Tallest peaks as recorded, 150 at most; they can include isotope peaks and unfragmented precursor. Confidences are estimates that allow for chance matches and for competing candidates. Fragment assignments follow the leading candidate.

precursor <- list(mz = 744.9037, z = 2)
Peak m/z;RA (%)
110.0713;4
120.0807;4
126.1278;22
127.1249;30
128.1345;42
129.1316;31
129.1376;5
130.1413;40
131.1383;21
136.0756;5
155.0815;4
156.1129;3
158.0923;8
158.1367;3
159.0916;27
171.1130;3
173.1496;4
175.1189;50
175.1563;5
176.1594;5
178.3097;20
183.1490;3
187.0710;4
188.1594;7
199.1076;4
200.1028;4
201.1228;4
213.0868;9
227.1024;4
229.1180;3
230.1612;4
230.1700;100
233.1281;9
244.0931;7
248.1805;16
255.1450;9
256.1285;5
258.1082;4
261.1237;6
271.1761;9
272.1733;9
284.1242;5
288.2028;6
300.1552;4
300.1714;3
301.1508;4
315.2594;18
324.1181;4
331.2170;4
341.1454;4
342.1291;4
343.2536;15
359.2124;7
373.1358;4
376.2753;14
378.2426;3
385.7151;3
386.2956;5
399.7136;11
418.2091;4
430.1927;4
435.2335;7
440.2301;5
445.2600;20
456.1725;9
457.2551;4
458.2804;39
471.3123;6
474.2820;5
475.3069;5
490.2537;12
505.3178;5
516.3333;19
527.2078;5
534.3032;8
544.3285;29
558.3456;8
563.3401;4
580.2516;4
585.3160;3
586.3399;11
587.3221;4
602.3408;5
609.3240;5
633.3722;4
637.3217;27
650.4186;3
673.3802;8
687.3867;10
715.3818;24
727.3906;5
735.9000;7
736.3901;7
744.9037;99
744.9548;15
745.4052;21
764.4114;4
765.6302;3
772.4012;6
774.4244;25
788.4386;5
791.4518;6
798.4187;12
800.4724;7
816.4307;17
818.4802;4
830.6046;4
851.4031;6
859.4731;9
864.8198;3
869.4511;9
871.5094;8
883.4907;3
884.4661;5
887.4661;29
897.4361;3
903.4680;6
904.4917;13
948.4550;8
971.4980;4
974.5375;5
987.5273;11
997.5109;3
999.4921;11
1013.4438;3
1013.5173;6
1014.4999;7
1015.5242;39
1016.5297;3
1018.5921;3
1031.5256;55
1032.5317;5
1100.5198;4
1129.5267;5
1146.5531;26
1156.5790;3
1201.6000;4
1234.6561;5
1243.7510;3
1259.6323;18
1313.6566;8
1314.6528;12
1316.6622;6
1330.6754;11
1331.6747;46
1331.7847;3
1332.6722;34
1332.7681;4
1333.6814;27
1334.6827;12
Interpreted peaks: 230.17 [tag ion], 744.90 [parent^2+], 1031.53 [y8], 175.12 [y1], 128.13 [reporter ion], 130.14 [reporter ion], 1015.52 [b7], 458.28 [b2], 129.13 [reporter ion], 127.12 [reporter ion], 887.47 [b6], 159.09 [imm. W], 1146.55 [y9], 774.42 [y6], 715.38 [b4], 126.13 [reporter ion], 131.14 [reporter ion], 745.41 [parent^2+ isotope], 315.26 [a1], 816.43 [b5], 343.25 [b1], 798.42 [b5-18], 987.53 [a7], 586.34 [b3], 687.39 [a4], 869.45 [b6-18], 272.17 [int(WL-28)], 271.18 [y2-17], 859.47 [a6], 558.35 [a3], 673.38 [y5], 158.09 [y1-17], 244.09 [int(DQ)], 1014.50 [y8-17], 736.39 [parent-17^2+], 735.90 [parent-18^2+], 903.47 [y7], 288.20 [y2], 1013.52 [y8-18], 788.44 [a5], 474.28 [y3], 1032.53 [y8 isotope], 1129.53 [y9-17], 602.34 [y4], 129.14 [reporter ion], 457.26 [y3-17], 373.14 [int(DQE)], 1201.60 [b8], 430.19 [int(QETA)], 200.10 [int(AQ)], 258.11 [int(QE)], 301.15 [int(TAQ)], 1016.53 [b7 isotope], 997.51 [b7-18], 585.32 [y4-17], 300.17 [int(WL)]
Possible identities:
1. [TMT6plex]-LDQETAQWLR (confidence 0.99)
Chemical formula: C63[13C]4H106N17[15N]O20
Theoretical neutral mass: 1487.7935 Da
Error: -0.5 ppm
Share of listed intensity explained: 58%
Protein match: Phosphopentomutase (Pgm2, Q7TSV4)
Order not shown by the fragments: none

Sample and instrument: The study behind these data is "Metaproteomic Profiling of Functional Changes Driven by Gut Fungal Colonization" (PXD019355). The sample material stems from Mus musculus. Protein digestion was performed with trypsin. The measurements used Orbitrap Fusion Lumos as the mass spectrometer and HCD for fragmentation.